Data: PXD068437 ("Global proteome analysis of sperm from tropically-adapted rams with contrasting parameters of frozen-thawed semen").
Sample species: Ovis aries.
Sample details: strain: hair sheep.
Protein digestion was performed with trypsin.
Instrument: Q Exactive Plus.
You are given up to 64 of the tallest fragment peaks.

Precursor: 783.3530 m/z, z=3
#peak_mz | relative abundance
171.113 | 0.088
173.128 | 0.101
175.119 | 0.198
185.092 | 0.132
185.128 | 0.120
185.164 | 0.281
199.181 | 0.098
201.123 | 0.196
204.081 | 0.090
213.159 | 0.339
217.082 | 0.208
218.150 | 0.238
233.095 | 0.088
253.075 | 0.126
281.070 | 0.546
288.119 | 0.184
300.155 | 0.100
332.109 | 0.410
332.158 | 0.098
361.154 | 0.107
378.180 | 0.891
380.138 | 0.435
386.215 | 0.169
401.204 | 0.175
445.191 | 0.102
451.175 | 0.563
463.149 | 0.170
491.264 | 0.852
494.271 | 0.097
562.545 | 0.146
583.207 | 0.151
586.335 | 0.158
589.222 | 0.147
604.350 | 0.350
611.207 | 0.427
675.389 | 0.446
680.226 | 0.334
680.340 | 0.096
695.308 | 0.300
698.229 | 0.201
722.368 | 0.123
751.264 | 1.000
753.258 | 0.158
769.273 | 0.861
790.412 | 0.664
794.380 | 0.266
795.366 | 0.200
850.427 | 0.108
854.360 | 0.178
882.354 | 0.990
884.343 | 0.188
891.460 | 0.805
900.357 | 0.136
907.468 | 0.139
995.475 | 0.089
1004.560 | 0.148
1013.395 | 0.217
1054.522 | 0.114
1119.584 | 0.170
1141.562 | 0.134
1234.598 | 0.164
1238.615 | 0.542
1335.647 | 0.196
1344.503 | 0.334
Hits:
1. C(pyrocam)HVAC(cam)SALMTDDLTDAIIC(cam)AK (75%)
Precursor neutral mass: 2347.037 Da
Fragment ions: 171.113 (internal VA), 185.128 (internal AL), 201.123 (y(2)-NH3), 217.082 (internal TD), 218.150 (y(2)), 233.095 (internal MT), 253.075 (a(2)), 281.070 (b(2)), 288.119 (internal TDA), 300.155 (internal DAI), 332.109 (internal TDD), 361.154 (y(3)-NH3), 378.180 (y(3)), 380.138 (b(3)), 401.204 (internal LTDA), 445.191 (internal TDDL), 451.175 (b(4)), 463.149 (internal MTDD), 491.264 (y(4)), 583.207 (a(5)), 604.350 (y(5)), 611.207 (b(5)), 675.389 (y(6)), 680.226 (b(6)-H2O), 751.264 (b(7)-H2O), 769.273 (b(7)), 790.412 (y(7)), 854.360 (a(8)), 882.354 (b(8)), 891.460 (y(8)), 1013.395 (b(9)), 1234.598 (y(11)), 1335.647 (y(12)), 1344.503 (b(12))